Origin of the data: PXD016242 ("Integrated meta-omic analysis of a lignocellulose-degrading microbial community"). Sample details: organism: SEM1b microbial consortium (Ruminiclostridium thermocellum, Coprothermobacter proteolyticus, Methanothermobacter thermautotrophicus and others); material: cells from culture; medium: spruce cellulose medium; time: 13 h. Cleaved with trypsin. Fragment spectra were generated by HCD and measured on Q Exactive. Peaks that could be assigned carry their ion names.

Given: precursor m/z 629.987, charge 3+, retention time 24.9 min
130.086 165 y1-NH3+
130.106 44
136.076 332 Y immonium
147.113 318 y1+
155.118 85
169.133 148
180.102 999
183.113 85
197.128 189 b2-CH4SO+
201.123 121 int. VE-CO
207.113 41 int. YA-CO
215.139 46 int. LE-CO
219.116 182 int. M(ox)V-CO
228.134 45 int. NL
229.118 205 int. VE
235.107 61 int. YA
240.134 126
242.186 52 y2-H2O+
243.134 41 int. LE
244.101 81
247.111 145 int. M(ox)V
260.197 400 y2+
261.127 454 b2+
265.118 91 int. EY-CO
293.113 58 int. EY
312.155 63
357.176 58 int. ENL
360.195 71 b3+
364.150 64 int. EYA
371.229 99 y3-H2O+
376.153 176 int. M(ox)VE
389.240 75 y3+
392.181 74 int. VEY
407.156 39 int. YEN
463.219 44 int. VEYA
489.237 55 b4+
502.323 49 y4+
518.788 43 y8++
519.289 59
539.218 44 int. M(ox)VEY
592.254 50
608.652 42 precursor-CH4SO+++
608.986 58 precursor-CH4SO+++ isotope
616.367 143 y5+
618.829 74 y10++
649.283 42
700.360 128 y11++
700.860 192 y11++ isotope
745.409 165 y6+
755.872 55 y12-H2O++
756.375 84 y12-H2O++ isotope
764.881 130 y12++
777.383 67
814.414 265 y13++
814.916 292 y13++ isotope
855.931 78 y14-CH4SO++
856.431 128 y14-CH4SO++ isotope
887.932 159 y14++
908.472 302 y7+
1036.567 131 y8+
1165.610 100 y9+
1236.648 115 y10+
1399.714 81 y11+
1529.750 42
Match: IM(ox)VEYAEKYENLELK
Probability correct: 0.99
PTMs: oxidation on M2; Molecular formula: C85H134N18O28S; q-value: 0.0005